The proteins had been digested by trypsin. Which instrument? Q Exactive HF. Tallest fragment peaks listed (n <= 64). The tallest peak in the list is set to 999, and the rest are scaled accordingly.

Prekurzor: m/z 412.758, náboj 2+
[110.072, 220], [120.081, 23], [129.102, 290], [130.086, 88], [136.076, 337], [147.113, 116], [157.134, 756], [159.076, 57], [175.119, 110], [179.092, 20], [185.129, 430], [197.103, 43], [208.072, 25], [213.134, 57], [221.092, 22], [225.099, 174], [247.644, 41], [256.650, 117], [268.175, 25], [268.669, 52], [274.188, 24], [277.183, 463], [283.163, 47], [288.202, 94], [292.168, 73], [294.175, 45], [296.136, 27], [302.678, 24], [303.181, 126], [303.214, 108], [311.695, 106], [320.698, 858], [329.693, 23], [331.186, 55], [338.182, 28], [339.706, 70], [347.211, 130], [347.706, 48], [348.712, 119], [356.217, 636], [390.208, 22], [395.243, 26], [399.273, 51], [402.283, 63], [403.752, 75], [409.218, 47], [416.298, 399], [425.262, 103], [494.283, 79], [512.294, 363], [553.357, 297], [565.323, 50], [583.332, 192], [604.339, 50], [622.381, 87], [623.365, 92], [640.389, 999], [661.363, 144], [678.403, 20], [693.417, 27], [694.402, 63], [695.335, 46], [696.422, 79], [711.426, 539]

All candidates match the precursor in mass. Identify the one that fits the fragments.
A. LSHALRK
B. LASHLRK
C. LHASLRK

Answer: B

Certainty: very high
Fragment assignments: 147.113 y1+ +K; 303.214 y2+ +R; 416.298 y3+ +L; 553.357 y4+ +H; 277.183 y4++; 640.389 y5+ +S; 320.698 y5++; 711.426 y6+ +A; 356.217 y6++; 185.129 b2+ +LA; 409.218 b4+ +SH; 678.403 b6+ +LR; 339.706 b6++; 129.102 y1-H2O+; 130.086 y1-NH3+; 399.273 y3-NH3+; 268.669 y4-NH3++; 622.381 y5-H2O+; 623.365 y5-NH3+; 311.695 y5-H2O++; 693.417 y6-H2O+; 694.402 y6-NH3+; 347.211 y6-H2O++; 347.706 y6-NH3++; 157.134 a2+; 403.752 p-H2O++; 159.076 internal-AS; 197.103 internal-SH-CO; 225.099 internal-SH; 296.136 internal-ASH; 338.182 internal-SHL; 494.283 internal-SHLR; 110.072 immonium H